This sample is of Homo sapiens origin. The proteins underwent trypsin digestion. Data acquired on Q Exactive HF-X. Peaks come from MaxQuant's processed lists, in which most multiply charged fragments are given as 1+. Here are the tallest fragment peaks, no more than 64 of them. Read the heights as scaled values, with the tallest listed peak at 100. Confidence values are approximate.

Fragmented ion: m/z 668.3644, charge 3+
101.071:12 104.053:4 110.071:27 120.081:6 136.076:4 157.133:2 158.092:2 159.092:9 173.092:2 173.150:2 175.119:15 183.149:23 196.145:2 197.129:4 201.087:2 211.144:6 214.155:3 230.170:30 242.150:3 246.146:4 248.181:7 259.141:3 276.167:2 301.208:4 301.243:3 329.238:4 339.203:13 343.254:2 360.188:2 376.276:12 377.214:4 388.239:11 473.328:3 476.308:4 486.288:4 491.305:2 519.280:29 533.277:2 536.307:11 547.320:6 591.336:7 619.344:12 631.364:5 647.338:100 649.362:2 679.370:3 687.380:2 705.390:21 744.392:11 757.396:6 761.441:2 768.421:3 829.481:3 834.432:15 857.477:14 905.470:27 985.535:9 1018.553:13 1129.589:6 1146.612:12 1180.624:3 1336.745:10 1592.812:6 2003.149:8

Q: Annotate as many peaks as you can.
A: 647.338 is b4, 230.170 is tag ion, 519.280 is b3, 905.470 is y9, 183.149 is int PI-28, 705.390 is y7, 834.432 is y8, 175.119 is y1, 857.477 is b6, 339.203 is int QPI, 1018.553 is y10, 619.344 is a4, 101.071 is imm Q, 1146.612 is y11, 744.392 is b5, 388.239 is b2, 985.535 is b7, 211.144 is int PI, 547.320 is y5, 1129.589 is y11-17, 377.214 is y3, 104.053 is imm M, 301.208 is b1, 242.150 is int IQ, 214.155 is int IQ-28, 829.481 is a6, 259.141 is y2-17, 687.380 is y7-18, 158.092 is y1-17, 173.092 is int AE-28, 276.167 is y2, 201.087 is int AE, 360.188 is y3-17

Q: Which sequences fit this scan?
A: [+229.1629]-ASMQPIQIAEGTGITTR
Certainty: high
Lower-ranked matches: none found

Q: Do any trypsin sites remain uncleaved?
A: There are none.